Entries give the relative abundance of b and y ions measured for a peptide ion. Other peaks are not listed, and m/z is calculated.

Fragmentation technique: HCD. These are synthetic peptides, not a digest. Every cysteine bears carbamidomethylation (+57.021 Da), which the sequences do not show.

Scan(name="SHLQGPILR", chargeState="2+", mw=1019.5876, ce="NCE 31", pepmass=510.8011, mz=np.array([175.119,225.098,288.203,338.182,466.241,467.285,498.340,555.361,683.420,733.399,796.504]), intensity=np.array([10,100,3,37,6,15,9,39,54,3,96]), annotation=["y1","b2","y2","b3","b4","y8^2","y4","y5","y6","b7","y7"])

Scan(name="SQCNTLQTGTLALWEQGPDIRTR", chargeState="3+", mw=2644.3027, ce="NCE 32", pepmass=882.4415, mz=np.array([175.119,216.098,273.180,276.167,376.129,407.730,471.759,490.171,536.281,545.352,591.219,629.320,685.862,704.303,721.381,777.923,814.453,828.447,856.958,907.481,942.512,971.511,1028.053,1071.554,1078.577,1135.598,1215.613,1257.633,1370.718]), intensity=np.array([7,58,12,3,41,4,6,2,7,54,11,7,7,4,7,9,3,6,51,81,6,100,86,2,52,58,87,2,2]), annotation=["y1","b2","y4^2","y2","b3","y7^2","y8^2","b4","y9^2","y4","b5","y10^2","y11^2","b6","y12^2","y13^2","y7","y14^2","y15^2","y16^2","y8","y17^2","y18^2","y9","y19^2","y20^2","y21^2","y10","y11"])

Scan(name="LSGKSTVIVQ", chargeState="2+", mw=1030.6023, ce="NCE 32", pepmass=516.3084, mz=np.array([147.076,201.123,246.145,337.198,386.240,393.740,416.250,473.272,574.320,673.388,786.472,831.493,885.540,918.525]), intensity=np.array([100,10,36,2,6,2,1,8,6,67,63,3,15,3]), annotation=["y1","b2","y2","b7^2","b4","b8^2","y8^2","b5","b6","b7","b8","y8","b9","y9"])

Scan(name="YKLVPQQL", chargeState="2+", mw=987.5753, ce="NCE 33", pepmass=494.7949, mz=np.array([132.102,260.160,292.166,301.189,365.218,388.219,405.250,485.272,504.318,584.340,601.371,729.429,825.519,857.488]), intensity=np.array([20,35,47,3,4,9,42,100,83,4,7,18,3,6]), annotation=["y1","y2","b2","b5^2","b6^2","y3","b3","y4","b4","y5","b5","b6","y7","b7"])

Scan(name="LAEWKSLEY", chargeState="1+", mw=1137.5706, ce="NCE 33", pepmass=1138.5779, mz=np.array([185.128,311.124,314.171,500.250,628.345,639.335,715.377,825.414,828.461,954.457,957.504]), intensity=np.array([46,2,100,39,15,40,51,14,20,3,18]), annotation=["b2","y2","b3","b4","b5","y5","b6","y6","b7","y7","b8"])

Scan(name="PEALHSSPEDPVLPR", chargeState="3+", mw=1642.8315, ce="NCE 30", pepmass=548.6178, mz=np.array([175.119,227.103,272.172,274.645,291.192,298.140,318.161,348.706,361.677,385.256,410.203,411.224,461.753,474.725,484.324,505.269,532.238,548.283,548.785,580.765,581.377,617.315,635.315,696.404,709.375,722.347,773.897,825.446,922.499,948.442,1009.531,1063.469,1096.563]), intensity=np.array([3,17,11,12,36,6,8,3,10,22,2,5,24,7,17,1,28,12,1,3,100,9,5,20,4,17,6,9,23,6,6,14,6]), annotation=["y1","b2","y2","b5^2","y5^2","b3","b6^2","y6^2","b7^2","y3","b8^2","b4","y8^2","b9^2","y4","y9^2","b10^2","b5","y10^2","b11^2","y5","y11^2","b6","y6","y13^2","b7","y14^2","y7","y8","b9","y9","b10","y10"])